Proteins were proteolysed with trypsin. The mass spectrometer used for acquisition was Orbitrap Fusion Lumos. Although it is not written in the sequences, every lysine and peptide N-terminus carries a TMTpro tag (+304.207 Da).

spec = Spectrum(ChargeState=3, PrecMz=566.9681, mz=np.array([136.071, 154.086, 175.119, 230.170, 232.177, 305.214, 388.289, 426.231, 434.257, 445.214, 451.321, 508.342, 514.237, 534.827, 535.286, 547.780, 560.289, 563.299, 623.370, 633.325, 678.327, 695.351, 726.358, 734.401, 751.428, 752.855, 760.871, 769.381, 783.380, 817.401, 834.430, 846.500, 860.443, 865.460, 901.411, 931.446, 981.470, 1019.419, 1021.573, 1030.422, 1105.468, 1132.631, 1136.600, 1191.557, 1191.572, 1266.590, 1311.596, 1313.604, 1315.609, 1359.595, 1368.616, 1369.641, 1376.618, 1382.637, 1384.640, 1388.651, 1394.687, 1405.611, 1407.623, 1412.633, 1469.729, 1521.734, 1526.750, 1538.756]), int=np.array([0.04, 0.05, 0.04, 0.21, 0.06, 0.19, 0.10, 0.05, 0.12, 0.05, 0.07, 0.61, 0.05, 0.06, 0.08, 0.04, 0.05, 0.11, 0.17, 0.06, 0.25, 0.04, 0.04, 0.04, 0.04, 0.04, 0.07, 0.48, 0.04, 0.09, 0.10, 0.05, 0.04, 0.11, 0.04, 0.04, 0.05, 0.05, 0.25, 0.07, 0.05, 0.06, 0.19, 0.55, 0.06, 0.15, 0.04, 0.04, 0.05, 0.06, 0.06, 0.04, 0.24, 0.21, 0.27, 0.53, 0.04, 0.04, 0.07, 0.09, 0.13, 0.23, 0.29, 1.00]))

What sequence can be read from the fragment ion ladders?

The precursor appears at m/z 566.9681 with charge 3+; its neutral mass is 1697.882 Da.

y ions: C-terminus first, starting mass water plus a proton (19.018):
y1 451.321: +432.303 = K(+304.21)
y2 508.342: +57.021 = G
y3 623.370: +115.028 = D
y4 751.428: +128.058 = Q
y6 1021.573: +270.145 = a gap (could be N + R, in either order)
y7 1136.600: +115.027 = D
Last y ion to whole peptide (MH+): 562.29 = a mass that would fit E + E, after taking off the terminal +304.21

b series, read from the N-terminus, starting from a proton (1.007):
b1 434.257: +433.250 = E with the terminal +304.21
b2 563.299: +129.042 = E
b3 678.327: +115.028 = D
b4 834.430: +156.103 = R
b(n) 1191.557: +357.127 = an unresolved gap
Remaining mass between the last b ion and MH+ - H2O: 489.32 = a gap (could be G + K(+304.21), in either order)

b 834.430 plus y 751.428 differs from the neutral mass plus two protons by 114.04 = N

Peptide matched to the spectrum: EEDRNQDGK, computed mass 1697.883 Da.

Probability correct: 0.99
What each peak is:
508.342 y(2)
1191.557 b(7)
1021.573 y(6)
678.327 b(3)
1136.600 y(7)
305.214 cleaved tag
623.370 y(3)
434.257 b(1)
563.299 b(2)
834.430 b(4)
817.401 b(4)-NH3
451.321 y(1)
633.325 y(8)^2
560.289 y(7)-NH3^2
514.237 DRNQ internal
931.446 b(5)-NH3
751.428 y(4)
734.401 y(4)-NH3